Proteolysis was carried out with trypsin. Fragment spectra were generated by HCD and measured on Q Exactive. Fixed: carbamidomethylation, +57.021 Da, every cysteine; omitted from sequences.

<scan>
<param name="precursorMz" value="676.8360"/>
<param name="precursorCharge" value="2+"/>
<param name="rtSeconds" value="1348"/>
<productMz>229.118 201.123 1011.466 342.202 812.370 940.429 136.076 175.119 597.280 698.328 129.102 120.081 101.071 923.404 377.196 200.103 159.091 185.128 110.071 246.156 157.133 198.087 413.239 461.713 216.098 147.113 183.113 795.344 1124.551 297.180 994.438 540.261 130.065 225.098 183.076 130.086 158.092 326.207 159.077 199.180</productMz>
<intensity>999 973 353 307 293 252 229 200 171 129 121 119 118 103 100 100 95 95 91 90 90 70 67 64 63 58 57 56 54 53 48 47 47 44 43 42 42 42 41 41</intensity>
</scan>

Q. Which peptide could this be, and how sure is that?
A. DLLAQNTGYMAR
Reliability: very high, 99%
Alternative assignments: -

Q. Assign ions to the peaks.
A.
* 101.071 = imm. Q
* 136.076 = imm. Y
* 157.133 = int. LA-CO
* 158.092 = y1-NH3+
* 159.077 = int. TG
* 175.119 = y1+
* 185.128 = int. LA
* 198.087 = int. NT-H2O
* 200.103 = int. AQ
* 201.123 = a2+
* 216.098 = int. NT
* 229.118 = b2+
* 246.156 = y2+
* 342.202 = b3+
* 377.196 = y3+
* 413.239 = b4+
* 461.713 = y8-H2O++
* 540.261 = y4+
* 597.280 = y5+
* 698.328 = y6+
* 795.344 = y7-NH3+
* 812.370 = y7+
* 923.404 = y8-NH3+
* 940.429 = y8+
* 994.438 = y9-NH3+
* 1011.466 = y9+
* 1124.551 = y10+